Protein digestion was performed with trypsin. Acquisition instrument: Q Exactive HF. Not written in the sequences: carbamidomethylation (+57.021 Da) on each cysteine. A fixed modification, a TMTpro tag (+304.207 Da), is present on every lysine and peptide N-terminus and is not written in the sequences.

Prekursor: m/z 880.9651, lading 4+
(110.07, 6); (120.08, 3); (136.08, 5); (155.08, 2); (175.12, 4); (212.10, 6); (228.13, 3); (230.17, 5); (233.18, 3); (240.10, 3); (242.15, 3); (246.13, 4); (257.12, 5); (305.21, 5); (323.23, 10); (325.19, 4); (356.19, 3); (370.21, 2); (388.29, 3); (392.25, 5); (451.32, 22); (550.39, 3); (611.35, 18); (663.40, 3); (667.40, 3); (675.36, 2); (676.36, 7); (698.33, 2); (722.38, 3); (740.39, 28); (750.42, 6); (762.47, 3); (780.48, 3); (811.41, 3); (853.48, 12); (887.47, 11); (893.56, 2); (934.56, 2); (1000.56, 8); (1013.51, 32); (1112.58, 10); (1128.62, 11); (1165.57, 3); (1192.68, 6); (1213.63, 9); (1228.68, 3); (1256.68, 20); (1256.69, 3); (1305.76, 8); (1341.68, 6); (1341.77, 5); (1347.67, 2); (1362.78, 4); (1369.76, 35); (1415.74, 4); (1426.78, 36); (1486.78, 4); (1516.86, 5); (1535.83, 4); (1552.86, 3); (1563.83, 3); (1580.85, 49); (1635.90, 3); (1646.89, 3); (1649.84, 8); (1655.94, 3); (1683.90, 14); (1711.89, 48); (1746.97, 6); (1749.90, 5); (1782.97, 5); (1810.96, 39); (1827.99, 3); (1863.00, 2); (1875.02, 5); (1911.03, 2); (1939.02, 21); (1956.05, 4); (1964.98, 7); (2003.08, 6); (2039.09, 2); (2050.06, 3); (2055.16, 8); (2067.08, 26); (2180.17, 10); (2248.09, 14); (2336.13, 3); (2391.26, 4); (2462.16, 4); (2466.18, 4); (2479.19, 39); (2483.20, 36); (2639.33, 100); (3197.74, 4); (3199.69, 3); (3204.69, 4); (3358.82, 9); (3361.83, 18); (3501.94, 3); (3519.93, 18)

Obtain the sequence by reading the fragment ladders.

The 4+ precursor ion, m/z 880.9651, has neutral mass 3519.831 Da.

The y ions, taken from the C-terminus, build up from water plus a proton (19.018):
y1 451.32: +432.30 = K(+304.21)
y2 611.35: +160.03 = C(+57.02)
y3 740.39: +129.04 = E
y4 853.48: +113.09 = L/I
y5 1013.51: +160.03 = C(+57.02)
y6 1112.58: +99.07 = V
y7 1213.63: +101.05 = T
y8 1341.68: +128.05 = Q
Difference between MH+ and the last y ion: 2179.16 = a stretch of undetermined residues

With a proton (1.007) as the starting point, the b ladder from the N-terminus reads:
b ion 750.42: +749.41 = a stretch of undetermined residues
b ion 887.47: +137.05 = H
b ion 1000.56: +113.09 = L/I
b ion 1128.62: +128.06 = Q
b ion 1256.68: +128.06 = Q
b ion 1369.76: +113.08 = L/I
b ion 1426.78: +57.02 = G
b ion 1580.85: +154.07 = a gap that may be G + P (this step gives no order)
b ion 1711.89: +131.04 = M
b ion 1810.96: +99.07 = V
b ion 1939.02: +128.06 = Q
b ion 2067.08: +128.06 = Q
b ion 2180.17: +113.09 = L/I

Reading, N- to C-terminus: <gap 749.41>HLQQLG<gap 154.07>MVQQLQTVCLECK (unresolved stretches are given as masses). L stands for leucine or isoleucine, which have the same mass.

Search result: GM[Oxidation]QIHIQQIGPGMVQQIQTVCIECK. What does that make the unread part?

749.41 = [TMTpro]-GM[Oxidation]QI (calculated 749.407)
154.07 = PG (calculated 154.074)
The peptide's calculated mass is 3519.832 Da.

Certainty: 0.99
Assignments: y1 451.32; y2 611.35; y3 740.39; y4 853.48; y5 1013.51; y6 1112.58; y7 1213.63; y8 1341.68; b4 750.42; b5 887.47; b6 1000.56; b7 1128.62; b8 1256.68; b9 1369.76; b10 1426.78; b12 1580.85; b13 1711.89; b14 1810.96; b15 1939.02; b16 2067.08; b17 2180.17; y3-H2O 722.38; b8-CH4SO 1192.68; b9-CH4SO 1305.76; b10-CH4SO 1362.78; b12-CH4SO 1516.86; b12-NH3 1563.83; b14-CH4SO 1746.97; b15-CH4SO 1875.02; b16-CH4SO 2003.08; b16-NH3 2050.06; b19-H2O 2391.26; a8 1228.68; a9 1341.77; a12 1552.86; a13 1683.90; a14 1782.97; a15 1911.03; a16 2039.09; GP internal 155.08; GPG internal 212.10; VQ internal 228.13; QI internal 242.15; QQ internal 257.12; IGPG internal 325.19; VQQ internal 356.19; IQQ internal 370.21; imm. H 110.07; cleaved tag 305.21